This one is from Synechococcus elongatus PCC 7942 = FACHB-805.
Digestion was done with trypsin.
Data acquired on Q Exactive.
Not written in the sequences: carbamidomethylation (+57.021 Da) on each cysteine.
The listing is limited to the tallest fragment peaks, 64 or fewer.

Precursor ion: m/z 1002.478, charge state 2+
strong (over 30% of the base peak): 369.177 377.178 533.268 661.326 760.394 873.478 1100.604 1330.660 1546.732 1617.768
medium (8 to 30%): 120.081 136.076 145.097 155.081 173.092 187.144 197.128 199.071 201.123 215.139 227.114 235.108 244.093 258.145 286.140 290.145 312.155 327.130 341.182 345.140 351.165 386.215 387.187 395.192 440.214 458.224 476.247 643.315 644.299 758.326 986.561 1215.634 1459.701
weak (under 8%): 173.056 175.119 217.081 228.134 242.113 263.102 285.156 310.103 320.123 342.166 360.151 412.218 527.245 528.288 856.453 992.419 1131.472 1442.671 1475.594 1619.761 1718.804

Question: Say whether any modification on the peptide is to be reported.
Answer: No modifications to list.

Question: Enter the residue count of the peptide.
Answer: 19 amino acid residues.

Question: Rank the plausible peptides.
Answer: GDLTASEDDNILVQGVSRD (confident, 99%)

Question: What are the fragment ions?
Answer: {"internal-TA-CO": 145.097, "internal-TA-H2O": 155.081, "b2+": 173.056, "internal-TA": 173.092, "internal-LT-CO": 187.144, "internal-LT-H2O": 197.128, "internal-SE-H2O": 199.071, "internal-LT": 215.139, "internal-SE": 217.081, "internal-NI": 228.134, "a3+": 258.145, "internal-VQG": 285.156, "b3+": 286.140, "y2+": 290.145, "y3-NH3+": 360.151, "b4-H2O+": 369.177, "y3+": 377.178, "b4+": 387.187, "b5-H2O+": 440.214, "b5+": 458.224, "y4+": 476.247, "b6-H2O+": 527.245, "y5+": 533.268, "y6-H2O+": 643.315, "y6-NH3+": 644.299, "y6+": 661.326, "y7+": 760.394, "y8-NH3+": 856.453, "y8+": 873.478, "y9+": 986.561, "y10+": 1100.604, "b11+": 1131.472, "y11+": 1215.634, "y12+": 1330.660, "y13-NH3+": 1442.671, "y13+": 1459.701, "y14+": 1546.732, "y15+": 1617.768, "y16+": 1718.804}

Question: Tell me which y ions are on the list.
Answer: y2, y3, y4, y5, y6, y7, y8, y9, y10, y11, y12, y13, y14, y15 and y16.

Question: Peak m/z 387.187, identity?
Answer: m/z 387.187: b4+, the first 4 residues (GDLT), charge 1+.

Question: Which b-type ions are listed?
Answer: b2, b3, b4, b5 and b11.